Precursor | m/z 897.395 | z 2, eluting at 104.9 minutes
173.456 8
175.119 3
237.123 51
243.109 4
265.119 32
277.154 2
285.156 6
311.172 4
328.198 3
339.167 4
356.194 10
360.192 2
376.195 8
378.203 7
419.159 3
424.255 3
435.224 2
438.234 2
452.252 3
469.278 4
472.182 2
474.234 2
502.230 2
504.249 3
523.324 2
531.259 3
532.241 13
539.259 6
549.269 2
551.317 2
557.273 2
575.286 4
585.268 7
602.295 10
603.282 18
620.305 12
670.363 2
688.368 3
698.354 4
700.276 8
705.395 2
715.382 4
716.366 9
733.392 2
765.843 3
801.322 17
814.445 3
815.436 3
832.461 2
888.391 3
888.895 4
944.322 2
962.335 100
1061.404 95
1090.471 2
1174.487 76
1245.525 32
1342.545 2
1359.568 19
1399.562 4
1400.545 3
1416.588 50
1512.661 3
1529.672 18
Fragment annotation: 175.119 -> y1 | 376.195 -> y4 | 539.259 -> y5 | 700.276 -> y6 | 801.322 -> y7 | 962.335 -> y8 | 1061.404 -> y9 | 1174.487 -> y10 | 1245.525 -> y11 | 1359.568 -> y12 | 1416.588 -> y13 | 1529.672 -> y14 | 265.119 -> b2 | 378.203 -> b3 | 435.224 -> b4 | 549.269 -> b5 | 620.305 -> b6 | 733.392 -> b7 | 832.461 -> b8 | 944.322 -> y8-H2O | 1342.545 -> y12-NH3 | 1399.562 -> y13-NH3 | 1512.661 -> y14-NH3 | 360.192 -> b3-H2O | 531.259 -> b5-H2O | 532.241 -> b5-NH3 | 602.295 -> b6-H2O | 603.282 -> b6-NH3 | 715.382 -> b7-H2O | 716.366 -> b7-NH3 | 814.445 -> b8-H2O | 815.436 -> b8-NH3 | 237.123 -> a2 | 705.395 -> a7 | 888.391 -> prec-H2O 2+ | 243.109 -> int(GNA) | 277.154 -> int(YL) | 285.156 -> int(LGN) | 356.194 -> int(LGNA) | 888.895 -> prec-H2O 2+ isotope
Best match: TYLGNALVC(+58.01)TC(+58.01)YGGSR
Confidence: 0.99
Modifications: carboxymethylation on C9 and carboxymethylation on C11
Molecular formula: C75H116N20O27S2
Monoisotopic mass: 1792.7760 Da
Protein: Fibronectin (Fn1, P11276)
Location: 69-84
Species: Mus musculus

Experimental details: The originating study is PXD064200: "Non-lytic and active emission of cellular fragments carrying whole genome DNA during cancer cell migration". Sample organism: Mus musculus. Proteolytic enzyme: trypsin. Tandem mass spectra were obtained on Orbitrap Fusion.